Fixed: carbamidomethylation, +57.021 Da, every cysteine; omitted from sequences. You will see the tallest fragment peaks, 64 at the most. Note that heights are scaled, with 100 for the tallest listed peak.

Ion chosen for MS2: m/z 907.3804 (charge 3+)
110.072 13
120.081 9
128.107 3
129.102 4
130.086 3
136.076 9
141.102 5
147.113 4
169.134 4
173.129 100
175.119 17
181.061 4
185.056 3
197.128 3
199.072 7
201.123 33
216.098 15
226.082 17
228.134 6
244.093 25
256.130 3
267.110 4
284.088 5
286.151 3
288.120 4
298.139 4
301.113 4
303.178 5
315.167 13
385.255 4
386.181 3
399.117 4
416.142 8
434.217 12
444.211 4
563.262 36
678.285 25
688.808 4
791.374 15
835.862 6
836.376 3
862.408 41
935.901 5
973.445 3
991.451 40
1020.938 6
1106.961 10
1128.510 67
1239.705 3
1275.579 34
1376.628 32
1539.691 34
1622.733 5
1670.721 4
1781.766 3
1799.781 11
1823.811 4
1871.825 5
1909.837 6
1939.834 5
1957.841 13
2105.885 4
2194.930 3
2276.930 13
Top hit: SLNEGDM(+15.99)SAEMYTFHEAIDEMQR, probability 99%
PTMs: oxidation on M7; Elemental formula: C112H170N30O43S3; Monoisotopic mass: 2719.1200 Da; Error: -0.2 ppm; Cleavages seen: 19 of 22; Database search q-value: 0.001; Neutral mass: 2719.119 Da
What each peak is:
110.072 → immonium H
120.081 → immonium F
136.076 → immonium Y
173.129 → a2
175.119 → y1
201.123 → b2
216.098 → internal-NE-CO
226.082 → internal-NE-H2O
228.134 → internal-LN
244.093 → internal-NE
267.110 → internal-HE
286.151 → y2-NH3
288.120 → internal-SAE
298.139 → b3-NH3
301.113 → internal-NEG
303.178 → y2
315.167 → b3
386.181 → internal-TFH
416.142 → internal-NEGD
434.217 → y3
444.211 → b4
563.262 → y4
678.285 → y5
791.374 → y6
835.862 → y13^2
862.408 → y7
935.901 → y15^2
973.445 → y8-H2O
991.451 → y8
1128.510 → y9
1275.579 → y10
1376.628 → y11
1539.691 → y12
1670.721 → y13
1781.766 → y14-H2O
1799.781 → y14
1939.834 → y16-H2O
1957.841 → y16
2276.930 → y19

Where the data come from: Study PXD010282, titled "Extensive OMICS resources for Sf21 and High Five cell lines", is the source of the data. The study's record names Spodoptera frugiperda and Trichoplusia ni. Sample details: strain: Sf21; material: cells; extract: tryptic peptides, high pH reversed-phase prefractionated; method: MaxQuant Andromeda peak list, HCD FTMS. Digestion protease: trypsin. Processing: isotope clusters collapsed and converted to charge 1; other peaks left as measured.